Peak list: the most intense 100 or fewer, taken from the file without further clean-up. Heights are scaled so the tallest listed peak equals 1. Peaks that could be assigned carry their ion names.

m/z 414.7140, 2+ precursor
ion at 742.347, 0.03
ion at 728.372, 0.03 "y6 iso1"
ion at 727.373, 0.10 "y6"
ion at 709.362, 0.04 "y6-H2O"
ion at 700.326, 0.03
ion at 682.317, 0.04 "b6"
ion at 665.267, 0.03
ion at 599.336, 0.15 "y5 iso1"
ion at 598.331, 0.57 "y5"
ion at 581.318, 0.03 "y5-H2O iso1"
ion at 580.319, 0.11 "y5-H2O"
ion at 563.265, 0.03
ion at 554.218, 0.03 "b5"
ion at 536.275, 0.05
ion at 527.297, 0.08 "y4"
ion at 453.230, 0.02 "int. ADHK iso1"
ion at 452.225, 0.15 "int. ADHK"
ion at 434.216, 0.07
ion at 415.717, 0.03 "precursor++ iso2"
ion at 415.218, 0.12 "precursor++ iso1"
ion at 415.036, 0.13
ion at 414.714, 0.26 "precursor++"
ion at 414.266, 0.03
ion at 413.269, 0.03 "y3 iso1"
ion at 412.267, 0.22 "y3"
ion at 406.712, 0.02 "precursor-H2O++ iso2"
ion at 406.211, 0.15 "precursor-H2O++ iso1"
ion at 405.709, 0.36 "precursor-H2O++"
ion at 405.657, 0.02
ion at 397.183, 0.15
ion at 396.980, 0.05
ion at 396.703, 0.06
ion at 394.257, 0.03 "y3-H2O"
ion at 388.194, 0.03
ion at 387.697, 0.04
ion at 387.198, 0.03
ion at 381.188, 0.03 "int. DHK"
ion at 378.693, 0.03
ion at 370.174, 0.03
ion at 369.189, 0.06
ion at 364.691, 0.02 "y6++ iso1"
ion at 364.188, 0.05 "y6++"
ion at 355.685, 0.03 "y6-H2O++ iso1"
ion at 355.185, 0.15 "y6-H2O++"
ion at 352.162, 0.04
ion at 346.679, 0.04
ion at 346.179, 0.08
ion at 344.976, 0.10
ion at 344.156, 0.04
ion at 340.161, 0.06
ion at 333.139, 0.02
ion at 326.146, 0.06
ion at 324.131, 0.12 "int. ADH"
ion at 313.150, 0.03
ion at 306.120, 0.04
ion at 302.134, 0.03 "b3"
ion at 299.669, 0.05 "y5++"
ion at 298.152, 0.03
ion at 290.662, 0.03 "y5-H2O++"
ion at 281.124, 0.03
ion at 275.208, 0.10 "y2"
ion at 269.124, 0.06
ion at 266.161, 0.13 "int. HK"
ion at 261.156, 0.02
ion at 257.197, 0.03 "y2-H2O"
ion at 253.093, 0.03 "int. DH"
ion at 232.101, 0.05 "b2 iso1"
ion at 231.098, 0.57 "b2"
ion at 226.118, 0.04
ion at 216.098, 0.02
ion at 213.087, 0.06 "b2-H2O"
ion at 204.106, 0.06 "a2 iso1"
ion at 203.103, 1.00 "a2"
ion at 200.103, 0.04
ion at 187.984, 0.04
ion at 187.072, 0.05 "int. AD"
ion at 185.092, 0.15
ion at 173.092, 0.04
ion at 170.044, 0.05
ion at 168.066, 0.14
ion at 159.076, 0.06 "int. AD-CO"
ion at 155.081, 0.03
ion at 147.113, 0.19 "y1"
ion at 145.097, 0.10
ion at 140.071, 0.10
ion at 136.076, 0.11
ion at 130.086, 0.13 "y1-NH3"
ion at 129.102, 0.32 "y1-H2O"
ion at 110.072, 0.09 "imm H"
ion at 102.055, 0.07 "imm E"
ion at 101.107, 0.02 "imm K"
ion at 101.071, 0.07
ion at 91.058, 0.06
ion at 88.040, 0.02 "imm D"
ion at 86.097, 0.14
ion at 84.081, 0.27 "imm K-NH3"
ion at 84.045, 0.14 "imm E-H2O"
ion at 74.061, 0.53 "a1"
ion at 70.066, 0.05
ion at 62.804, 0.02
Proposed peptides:
#1 TEADHKK (confidence 0.99)
PTMs: none; Error: -0.3 ppm; Matched intensity: 72%; Cleavages seen: 6 of 6; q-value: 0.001; Cleavage: one end was not made by the enzyme

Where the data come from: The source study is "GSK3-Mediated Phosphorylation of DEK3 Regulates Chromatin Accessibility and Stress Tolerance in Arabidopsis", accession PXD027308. Species of origin: Arabidopsis thaliana. The sample: material: seedling nuclei; time: 10 days old; genotype: DEK3-GFP wild type; treatment: GFP immunoprecipitation; extract: anti-GFP pull-down of cross-linked nuclear extract. The protease used was trypsin. These are HCD spectra acquired on Q Exactive.